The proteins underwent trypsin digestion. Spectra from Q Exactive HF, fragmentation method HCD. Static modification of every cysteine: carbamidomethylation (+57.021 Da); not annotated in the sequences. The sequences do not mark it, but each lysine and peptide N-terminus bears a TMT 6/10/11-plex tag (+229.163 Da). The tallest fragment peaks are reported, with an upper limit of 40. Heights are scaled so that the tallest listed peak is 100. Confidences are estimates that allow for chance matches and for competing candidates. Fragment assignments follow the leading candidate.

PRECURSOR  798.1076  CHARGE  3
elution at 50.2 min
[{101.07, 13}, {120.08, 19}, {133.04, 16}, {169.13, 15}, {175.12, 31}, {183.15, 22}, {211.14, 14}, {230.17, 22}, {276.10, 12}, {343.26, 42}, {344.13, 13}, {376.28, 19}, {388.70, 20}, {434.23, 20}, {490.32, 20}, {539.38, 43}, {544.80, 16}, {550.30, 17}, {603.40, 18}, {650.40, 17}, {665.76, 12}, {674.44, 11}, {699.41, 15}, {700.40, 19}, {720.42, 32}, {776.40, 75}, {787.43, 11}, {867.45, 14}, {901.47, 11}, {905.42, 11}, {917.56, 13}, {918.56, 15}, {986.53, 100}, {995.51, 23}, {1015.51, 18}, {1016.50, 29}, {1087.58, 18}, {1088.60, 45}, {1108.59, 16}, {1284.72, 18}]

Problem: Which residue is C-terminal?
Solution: Lysine, symbol K.

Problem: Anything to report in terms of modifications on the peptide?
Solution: Yes. The peptide carries the following: oxidation on M5.

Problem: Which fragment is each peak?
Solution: 376.28 y1 +K | 490.32 y2 +N | 603.40 y3 +L | 674.44 y4 +A | 1088.60 y8 | 544.80 y8 2+ | 1284.72 y10 +PV | 699.41 y11 2+ +L | 720.42 b4 | 867.45 b5 +M[+15.9949] | 995.51 b6 +Q | 1108.59 b7 +L | 344.13 int(PMD) | 101.07 Q immonium | 230.17 cleaved tag

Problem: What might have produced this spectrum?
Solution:
1) VDYIM[+15.9949]QLPVPMDAALNK [99%]

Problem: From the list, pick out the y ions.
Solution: y1, y2, y3, y4, y8, y10 and y11.

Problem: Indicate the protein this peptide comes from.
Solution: Ubiquitin carboxyl-terminal hydrolase (Usp5, A6ILL7), residues 483 to 499.

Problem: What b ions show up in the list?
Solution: b4, b5, b6 and b7.

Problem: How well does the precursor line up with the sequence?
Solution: The error is +2.6 ppm relative to the theoretical m/z of 798.1055.